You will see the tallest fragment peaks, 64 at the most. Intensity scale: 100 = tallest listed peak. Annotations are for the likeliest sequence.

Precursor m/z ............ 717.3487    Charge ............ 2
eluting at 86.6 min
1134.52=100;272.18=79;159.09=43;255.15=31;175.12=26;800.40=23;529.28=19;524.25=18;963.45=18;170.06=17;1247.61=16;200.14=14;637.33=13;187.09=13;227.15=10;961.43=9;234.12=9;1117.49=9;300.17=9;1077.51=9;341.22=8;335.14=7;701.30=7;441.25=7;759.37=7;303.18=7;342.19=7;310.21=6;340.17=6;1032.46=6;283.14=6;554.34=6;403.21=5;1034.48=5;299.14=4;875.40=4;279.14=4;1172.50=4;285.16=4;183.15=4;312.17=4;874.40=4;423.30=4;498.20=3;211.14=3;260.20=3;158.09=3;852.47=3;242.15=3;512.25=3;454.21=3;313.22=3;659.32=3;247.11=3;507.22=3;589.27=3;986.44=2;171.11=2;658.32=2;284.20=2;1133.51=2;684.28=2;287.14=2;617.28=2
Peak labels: [(175.12, "y1"), (524.25, "y4"), (637.33, "y5"), (800.40, "y6"), (963.45, "y7"), (1077.51, "y8"), (1134.52, "y9"), (1247.61, "y10"), (300.17, "b2"), (158.09, "y1-NH3"), (287.14, "y2-NH3"), (507.22, "y4-NH3"), (1117.49, "y9-NH3"), (454.21, "b4-NH3"), (617.28, "b5-NH3"), (272.18, "a2"), (171.11, "int IG"), (285.16, "int IGN"), (335.14, "int GNY"), (498.20, "int GNYY"), (159.09, "immonium W")]
Peptide call: WIGNYYIGYER (99%)
Formula: C69H92N16O18
Calculated mass: 1432.6776 Da
Precursor mass error: +3.7 ppm
Intensity explained: 59%
Bond coverage: 8 of 10
Protein: Lysosomal dipeptide transporter MFSD1 (A0A8R1WK23)
Position in protein: 185-195
Taxon: Bombyx mori
Neutral mass: 1432.683 Da
Probable second peptide in the scan: MPIVIPSNYTASDTEPEQR, 3+, precursor 716.68. Ions: y2 303.18, b3 342.19, b4 441.25, y4 529.28, b5 554.34, y5 658.32, y6 759.37, b8 852.47, y7 874.40, y8 961.43, y9 1032.46, y10 1133.51

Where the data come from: Sample from Bombyx mori. The peptides result from digestion with trypsin. Tandem mass spectra were obtained on Orbitrap Exploris 480 by means of HCD fragmentation.